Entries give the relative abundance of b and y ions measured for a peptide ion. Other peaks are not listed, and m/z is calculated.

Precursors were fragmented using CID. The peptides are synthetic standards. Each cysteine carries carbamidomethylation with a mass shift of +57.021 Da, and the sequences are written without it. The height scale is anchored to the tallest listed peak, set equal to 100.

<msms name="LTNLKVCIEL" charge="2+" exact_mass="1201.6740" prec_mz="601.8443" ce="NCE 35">
<moz>215.139 261.145 329.182 374.229 381.215 442.266 471.776 536.297 545.302 570.361 761.423 829.460 942.544 988.550 1071.587</moz>
<rel>12 6 12 6 35 100 12 65 24 24 12 12 24 12 6</rel>
<ion>"b2" "y2" "b3" "y3" "y6++" "b4" "b8++" "b9++" "y9++" "b5" "y6" "b7" "b8" "y8" "b9"</ion>
</msms>

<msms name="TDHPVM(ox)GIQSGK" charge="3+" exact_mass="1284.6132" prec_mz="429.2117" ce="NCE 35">
<moz>204.134 210.116 217.082 266.658 275.635 291.166 295.169 349.152 354.141 368.687 377.663 418.221 419.225 434.205 466.747 498.234 532.309 535.277 541.750 550.262 570.261 589.330 592.790 697.297 736.366 754.319 867.403</moz>
<rel>1 1 3 3 4 15 4 76 10 37 11 3 80 2 21 7 13 17 1 26 1 100 17 9 9 16 2</rel>
<ion>"y2" "y4++" "b2" "y5++" "b5++" "y3" "y6++" "b6++" "b3" "y7++" "b7++" "y8++" "y4" "b8++" "y9++" "b9++" "y5" "y10++" "b10++" "b5" "b11++" "y6" "y11++" "b6" "y7" "b7" "b8"</ion>
</msms>

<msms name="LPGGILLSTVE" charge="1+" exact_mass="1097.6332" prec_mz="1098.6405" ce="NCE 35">
<moz>325.187 438.271 551.355 661.377 664.439 751.471 852.519 888.504 951.587 985.556</moz>
<rel>4 19 45 7 49 8 15 7 100 14</rel>
<ion>"b4" "b5" "b6" "y6" "b7" "b8" "b9" "y9" "b10" "y10"</ion>
</msms>

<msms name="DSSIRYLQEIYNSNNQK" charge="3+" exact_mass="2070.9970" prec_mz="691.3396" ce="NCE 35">
<moz>275.171 352.670 389.214 418.219 434.201 482.248 490.743 503.257 546.770 555.265 559.283 590.289 603.312 619.294 675.836 704.332 722.347 741.865 757.368 785.381 835.431 842.402 867.396 891.960 899.424 935.476 963.489 980.480 1092.532 1109.522 1205.616 1237.581 1368.679</moz>
<rel>2 1 6 2 14 12 6 12 100 4 5 44 69 10 19 62 4 27 2 22 16 7 97 3 13 7 27 7 38 6 19 1 2</rel>
<ion>"y2" "y6++" "y3" "b7++" "y7++" "b8++" "y8++" "y4" "b9++" "y9++" "b5" "y5" "b10++" "y10++" "y11++" "y6" "b6" "b12++" "y12++" "b13++" "b7" "b14++" "y7" "y14++" "b15++" "y15++" "b8" "y8" "b9" "y9" "b10" "y10" "b11"</ion>
</msms>